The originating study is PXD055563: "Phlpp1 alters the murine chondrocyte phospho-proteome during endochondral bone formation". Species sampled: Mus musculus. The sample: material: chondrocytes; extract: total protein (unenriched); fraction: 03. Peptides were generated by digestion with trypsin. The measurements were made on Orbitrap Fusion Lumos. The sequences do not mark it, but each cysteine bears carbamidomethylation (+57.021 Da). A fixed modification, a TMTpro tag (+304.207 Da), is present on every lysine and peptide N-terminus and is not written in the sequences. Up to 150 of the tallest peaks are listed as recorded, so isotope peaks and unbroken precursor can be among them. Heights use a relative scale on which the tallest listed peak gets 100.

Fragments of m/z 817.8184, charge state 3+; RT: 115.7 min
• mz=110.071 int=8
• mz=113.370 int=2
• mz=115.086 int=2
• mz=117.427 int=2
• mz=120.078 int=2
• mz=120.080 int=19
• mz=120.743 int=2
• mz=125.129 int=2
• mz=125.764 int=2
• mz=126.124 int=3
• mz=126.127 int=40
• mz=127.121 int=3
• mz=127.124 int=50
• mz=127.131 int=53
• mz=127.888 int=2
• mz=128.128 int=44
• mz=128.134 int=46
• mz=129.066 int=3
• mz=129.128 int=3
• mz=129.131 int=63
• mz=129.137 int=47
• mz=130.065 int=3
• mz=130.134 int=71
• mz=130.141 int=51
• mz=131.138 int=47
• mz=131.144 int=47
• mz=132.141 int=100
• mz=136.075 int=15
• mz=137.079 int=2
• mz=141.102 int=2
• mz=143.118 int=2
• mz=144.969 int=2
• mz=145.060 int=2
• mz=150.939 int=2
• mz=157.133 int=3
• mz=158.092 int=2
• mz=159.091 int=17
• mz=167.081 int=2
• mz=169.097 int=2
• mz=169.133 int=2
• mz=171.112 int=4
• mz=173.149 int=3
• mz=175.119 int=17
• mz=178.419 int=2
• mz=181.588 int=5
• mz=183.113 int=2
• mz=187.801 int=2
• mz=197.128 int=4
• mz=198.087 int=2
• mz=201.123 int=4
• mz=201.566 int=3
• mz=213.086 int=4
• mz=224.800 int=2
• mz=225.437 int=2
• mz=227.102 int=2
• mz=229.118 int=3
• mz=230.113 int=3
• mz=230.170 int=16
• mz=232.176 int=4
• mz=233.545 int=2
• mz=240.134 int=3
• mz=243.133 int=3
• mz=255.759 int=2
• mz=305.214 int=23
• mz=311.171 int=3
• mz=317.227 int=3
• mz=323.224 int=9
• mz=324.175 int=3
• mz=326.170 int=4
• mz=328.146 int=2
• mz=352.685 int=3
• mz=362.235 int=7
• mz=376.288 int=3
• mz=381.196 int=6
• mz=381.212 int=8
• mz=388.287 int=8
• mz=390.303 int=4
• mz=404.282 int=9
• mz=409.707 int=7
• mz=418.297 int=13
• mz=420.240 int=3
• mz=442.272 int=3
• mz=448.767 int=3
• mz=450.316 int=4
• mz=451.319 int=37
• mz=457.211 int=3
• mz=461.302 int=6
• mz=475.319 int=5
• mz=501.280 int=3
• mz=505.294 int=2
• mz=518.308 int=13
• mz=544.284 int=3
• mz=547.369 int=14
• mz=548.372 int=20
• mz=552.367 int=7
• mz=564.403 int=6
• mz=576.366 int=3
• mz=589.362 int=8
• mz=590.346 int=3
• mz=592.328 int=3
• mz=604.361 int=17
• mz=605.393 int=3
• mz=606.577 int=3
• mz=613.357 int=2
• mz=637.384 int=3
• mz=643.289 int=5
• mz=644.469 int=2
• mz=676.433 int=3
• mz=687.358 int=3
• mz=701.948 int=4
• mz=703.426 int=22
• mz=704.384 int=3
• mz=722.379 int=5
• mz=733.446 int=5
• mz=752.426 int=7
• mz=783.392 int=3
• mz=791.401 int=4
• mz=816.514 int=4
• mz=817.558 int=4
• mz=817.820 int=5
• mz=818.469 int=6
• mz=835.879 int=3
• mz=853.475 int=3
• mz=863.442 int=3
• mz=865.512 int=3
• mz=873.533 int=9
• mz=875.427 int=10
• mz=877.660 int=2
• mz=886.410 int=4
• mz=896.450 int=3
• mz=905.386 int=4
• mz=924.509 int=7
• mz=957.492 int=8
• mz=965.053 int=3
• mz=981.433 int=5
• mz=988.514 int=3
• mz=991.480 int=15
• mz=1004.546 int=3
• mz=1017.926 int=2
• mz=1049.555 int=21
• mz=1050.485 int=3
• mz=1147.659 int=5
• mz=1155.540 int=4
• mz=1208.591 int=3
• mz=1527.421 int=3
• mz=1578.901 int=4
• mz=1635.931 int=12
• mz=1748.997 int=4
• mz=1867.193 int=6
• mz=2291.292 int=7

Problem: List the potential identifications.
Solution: GLEVLGPKPTFWPVFR 99%

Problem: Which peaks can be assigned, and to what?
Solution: immonium F = 120.080 | reporter = 126.124 | reporter = 126.127 | reporter = 127.121 | reporter = 127.124 | reporter = 127.131 | reporter = 128.128 | reporter = 128.134 | reporter = 129.128 | reporter = 129.131 | reporter = 129.137 | reporter = 130.134 | reporter = 130.141 | reporter = 131.138 | reporter = 131.144 | reporter = 132.141 | y1-NH3 = 158.092 | immonium W = 159.091 | y1 = 175.119 | cleaved tag = 305.214 | b1 = 362.235 | b2 = 475.319 | y4-NH3 = 501.280 | y4 = 518.308 | a3 = 576.366 | b3 = 604.361 | y5-NH3 = 687.358 | b8 2+ = 701.948 | b4 = 703.426 | y5 = 704.384 | parent 3+ = 817.820 | b6 = 873.533 | y8 = 1049.555 | y10 = 1578.901 | y11 = 1635.931 | y12 = 1748.997